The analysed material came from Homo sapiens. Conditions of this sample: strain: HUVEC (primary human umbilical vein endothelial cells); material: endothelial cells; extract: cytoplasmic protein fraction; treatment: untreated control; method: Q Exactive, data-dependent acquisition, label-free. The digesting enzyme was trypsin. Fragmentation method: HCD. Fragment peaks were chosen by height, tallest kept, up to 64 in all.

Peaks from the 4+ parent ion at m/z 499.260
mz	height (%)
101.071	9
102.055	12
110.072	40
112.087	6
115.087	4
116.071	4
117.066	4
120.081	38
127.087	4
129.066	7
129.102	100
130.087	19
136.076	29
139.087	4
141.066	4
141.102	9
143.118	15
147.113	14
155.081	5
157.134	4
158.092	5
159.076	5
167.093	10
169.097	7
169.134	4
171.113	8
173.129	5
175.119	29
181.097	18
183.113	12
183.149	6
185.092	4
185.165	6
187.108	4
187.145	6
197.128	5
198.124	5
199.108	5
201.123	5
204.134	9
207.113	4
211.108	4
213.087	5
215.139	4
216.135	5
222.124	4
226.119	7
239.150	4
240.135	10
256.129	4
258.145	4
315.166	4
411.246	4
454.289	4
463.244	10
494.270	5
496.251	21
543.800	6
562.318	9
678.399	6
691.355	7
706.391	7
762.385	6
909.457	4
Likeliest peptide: KQPTGLSKEDFAEVC(cam)KR via the M+1 peak
Probability: 0.90
Molecular formula: C85H141N25O28S | Calculated monoisotopic mass: 1992.0099 Da | Matched intensity: 26% | Taxon: Homo sapiens
Matched peaks:
- y1 +R, 175.119
- y3 +C(cam)K, 463.244
- y4 +V, 562.318
- y5 +E, 691.355
- y6 +A, 762.385
- y7 +F, 909.457
- y1-NH3, 158.092
- b2-H2O, 239.150
- b2-NH3, 240.135
- b2-H2O^2, 120.081
- b3-NH3^2, 169.097
- b5-H2O, 494.270
- int(PTG), 256.129
- int(GLS), 258.145
- imm. Q, 101.071
- imm. E, 102.055
- imm. R-NH3, 112.087